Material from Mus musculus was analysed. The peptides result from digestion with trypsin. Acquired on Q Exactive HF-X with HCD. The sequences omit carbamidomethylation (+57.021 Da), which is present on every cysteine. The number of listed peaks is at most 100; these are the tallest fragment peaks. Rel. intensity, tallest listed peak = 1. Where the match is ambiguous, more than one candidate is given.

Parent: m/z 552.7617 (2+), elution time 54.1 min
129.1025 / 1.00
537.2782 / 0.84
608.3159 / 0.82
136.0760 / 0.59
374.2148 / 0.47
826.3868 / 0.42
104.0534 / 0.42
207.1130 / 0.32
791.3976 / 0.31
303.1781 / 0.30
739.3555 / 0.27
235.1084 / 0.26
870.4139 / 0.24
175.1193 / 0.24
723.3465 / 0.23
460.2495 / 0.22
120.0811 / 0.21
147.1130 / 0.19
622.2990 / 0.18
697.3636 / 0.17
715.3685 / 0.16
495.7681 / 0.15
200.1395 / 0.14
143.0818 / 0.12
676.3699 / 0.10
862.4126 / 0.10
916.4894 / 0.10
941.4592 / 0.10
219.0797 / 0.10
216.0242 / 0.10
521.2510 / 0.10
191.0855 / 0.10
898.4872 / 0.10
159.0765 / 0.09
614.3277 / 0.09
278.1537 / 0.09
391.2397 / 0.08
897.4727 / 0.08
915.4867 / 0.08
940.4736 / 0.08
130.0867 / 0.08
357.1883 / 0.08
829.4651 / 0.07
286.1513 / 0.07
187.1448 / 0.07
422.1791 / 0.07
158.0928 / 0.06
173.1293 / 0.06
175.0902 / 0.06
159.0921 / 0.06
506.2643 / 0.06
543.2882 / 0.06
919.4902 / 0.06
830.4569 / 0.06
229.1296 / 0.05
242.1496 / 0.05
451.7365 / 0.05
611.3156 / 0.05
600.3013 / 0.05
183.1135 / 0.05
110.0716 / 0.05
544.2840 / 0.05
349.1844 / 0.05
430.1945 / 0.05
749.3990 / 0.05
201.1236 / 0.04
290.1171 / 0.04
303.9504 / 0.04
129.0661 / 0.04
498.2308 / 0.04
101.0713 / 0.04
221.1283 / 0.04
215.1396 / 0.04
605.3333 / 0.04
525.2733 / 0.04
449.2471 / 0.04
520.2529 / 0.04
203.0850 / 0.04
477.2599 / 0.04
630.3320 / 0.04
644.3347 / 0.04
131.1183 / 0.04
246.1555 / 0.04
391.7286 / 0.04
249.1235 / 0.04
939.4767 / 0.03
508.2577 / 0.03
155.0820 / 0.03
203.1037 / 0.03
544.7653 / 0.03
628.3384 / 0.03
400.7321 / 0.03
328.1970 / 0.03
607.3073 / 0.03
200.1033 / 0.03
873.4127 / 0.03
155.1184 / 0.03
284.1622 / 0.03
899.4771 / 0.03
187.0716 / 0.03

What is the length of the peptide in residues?
A total of 9 residues.

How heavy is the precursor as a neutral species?
M = (m/z − 1.00728) × 2 = 1103.509 Da.

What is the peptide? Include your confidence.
{"YAFTTVSCR": 0.99}

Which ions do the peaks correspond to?
- 120.08: F immonium
- 136.08: Y immonium
- 158.09: y1-NH3
- 175.12: y1
- 207.11: a2
- 235.11: b2
- 422.18: y3
- 521.25: y4
- 622.30: y5
- 723.35: y6
- 870.41: y7
- 941.46: y8
Another precursor seems to contribute: DAKDAVDLMK, charge 2, m/z 553.28; its peaks: y1 147.11, b2 187.07, y2 278.15, y3 391.24, b4 430.19, y4 506.26, b6 600.30, y5 605.33, y6 676.37, y7 791.40, y8 919.49